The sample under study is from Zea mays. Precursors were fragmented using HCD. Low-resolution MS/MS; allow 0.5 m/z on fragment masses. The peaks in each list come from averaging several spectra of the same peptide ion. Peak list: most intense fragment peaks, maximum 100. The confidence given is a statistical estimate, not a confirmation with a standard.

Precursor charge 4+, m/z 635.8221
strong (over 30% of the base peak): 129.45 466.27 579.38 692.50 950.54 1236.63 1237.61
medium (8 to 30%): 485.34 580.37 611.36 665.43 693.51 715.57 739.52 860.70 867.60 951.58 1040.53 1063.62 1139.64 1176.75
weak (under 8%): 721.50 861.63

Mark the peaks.
466.27 [b4+]; 579.38 [b5+]; 580.37 [b5+ isotope]; 611.36 [b16+++ or y15-H2O+++]; 692.50 [b6+ or y17+++]; 739.52 [y12++]; 860.70 [y14++]; 950.54 [b8+]; 951.58 [b8+ isotope]; 1040.53 [y8+]; 1063.62 [b9+]; 1139.64 [y9+]; 1176.75 [b10+]; 1236.63 [y10+]; 1237.61 [y10+ isotope]

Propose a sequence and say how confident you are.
{"HAQEIIEELLKPVDESHDFYK": "very strong"}

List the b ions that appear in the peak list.
b4, b5, b8, b9 and b10.